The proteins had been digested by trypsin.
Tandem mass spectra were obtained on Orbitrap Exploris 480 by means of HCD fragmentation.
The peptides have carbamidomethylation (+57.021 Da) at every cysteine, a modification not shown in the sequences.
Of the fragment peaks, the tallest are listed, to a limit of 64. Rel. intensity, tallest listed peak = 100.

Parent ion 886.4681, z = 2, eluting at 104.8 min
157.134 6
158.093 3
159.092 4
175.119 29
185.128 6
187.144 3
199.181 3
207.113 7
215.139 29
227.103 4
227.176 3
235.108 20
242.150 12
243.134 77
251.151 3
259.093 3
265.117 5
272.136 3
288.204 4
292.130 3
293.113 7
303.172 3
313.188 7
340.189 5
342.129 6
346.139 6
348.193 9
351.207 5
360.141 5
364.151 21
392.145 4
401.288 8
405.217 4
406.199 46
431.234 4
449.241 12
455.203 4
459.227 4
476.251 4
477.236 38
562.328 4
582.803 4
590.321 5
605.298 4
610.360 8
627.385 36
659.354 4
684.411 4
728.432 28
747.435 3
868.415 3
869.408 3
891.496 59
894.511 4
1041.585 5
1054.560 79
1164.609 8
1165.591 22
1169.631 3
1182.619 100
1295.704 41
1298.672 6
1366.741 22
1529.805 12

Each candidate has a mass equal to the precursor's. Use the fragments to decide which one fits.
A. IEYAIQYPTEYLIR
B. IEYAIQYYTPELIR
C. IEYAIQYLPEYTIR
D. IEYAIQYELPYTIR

B, sequence IEYAIQYYTPELIR.

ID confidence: firm, 99%
Ion assignments: {"1182.619": "y9", "1054.560": "y8", "243.134": "b2", "891.496": "y7", "406.199": "b3", "1295.704": "y10", "477.236": "b4", "627.385": "y5", "175.119": "y1", "215.139": "a2", "728.432": "y6", "1165.591": "y9-NH3", "1366.741": "y11", "364.151": "int. EYA", "235.108": "int. YA", "242.150": "int. IQ", "449.241": "a4", "1529.805": "y12", "348.193": "int. YAI", "401.288": "y3", "610.360": "y5-NH3", "1164.609": "y9-H2O", "207.113": "int. YA-CO", "313.188": "int. AIQ", "293.113": "int. EY", "185.128": "int. AI", "157.134": "int. AI-CO", "346.139": "int. EYA-H2O", "590.321": "b5", "265.117": "int. YT", "340.189": "int. PEL", "476.251": "int. YAIQ", "288.204": "y2", "582.803": "y9-H2O 2+", "459.227": "b4-H2O", "562.328": "a5", "227.103": "int. PE", "405.217": "int. IQY", "158.093": "y1-NH3", "292.130": "int. QY", "199.181": "int. LI-CO", "227.176": "int. LI"}